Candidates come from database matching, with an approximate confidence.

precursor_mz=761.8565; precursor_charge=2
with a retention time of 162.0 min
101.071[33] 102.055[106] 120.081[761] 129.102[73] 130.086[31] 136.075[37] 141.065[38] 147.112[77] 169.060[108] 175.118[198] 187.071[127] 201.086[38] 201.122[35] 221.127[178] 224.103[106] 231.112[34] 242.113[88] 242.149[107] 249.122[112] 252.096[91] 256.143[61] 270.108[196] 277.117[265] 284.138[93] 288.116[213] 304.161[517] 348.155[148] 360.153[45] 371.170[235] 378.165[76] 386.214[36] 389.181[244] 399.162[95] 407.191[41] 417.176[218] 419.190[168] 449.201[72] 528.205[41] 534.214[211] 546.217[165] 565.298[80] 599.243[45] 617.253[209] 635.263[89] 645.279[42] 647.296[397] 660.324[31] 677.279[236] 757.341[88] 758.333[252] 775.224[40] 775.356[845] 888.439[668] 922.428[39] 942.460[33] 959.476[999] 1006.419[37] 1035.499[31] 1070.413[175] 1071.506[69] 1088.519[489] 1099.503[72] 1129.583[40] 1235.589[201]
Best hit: EGTFEAIQLDDER
Probability correct: 99%
PTMs: none; Theoretical neutral mass: 1521.6947 Da; Precursor mass error: +2.4 ppm; Explained intensity: 78%; Protein's organism: Homo sapiens; Neutral mass: 1521.698 Da; Order taken from the database: E1-G2
Fragment ions:
Q immonium 101.07
a1 102.06
F immonium 120.08
b2-H2O 169.06
y1 175.12
b2 187.07
internal-EA 201.09
internal-TF-CO 221.13
internal-TF-H2O 231.11
internal-IQ 242.15
internal-TF 249.12
b3-H2O 270.11
internal-FE 277.12
b3 288.12
y2 304.16
internal-FEA 348.16
internal-TFE-H2O 360.15
internal-TFE 378.17
b4-H2O 417.18
y3 419.19
internal-TFEA 449.20
y4 534.21
b5-H2O 546.22
b6-H2O 617.25
b6 635.26
y5 647.30
y6-H2O 757.34
y6-NH3 758.33
y6 775.36
y7 888.44
y8 959.48
y9 1088.52
y10 1235.59

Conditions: The sample was obtained from Homo sapiens. Recorded for this sample: fraction: 07. Fragmentation = HCD.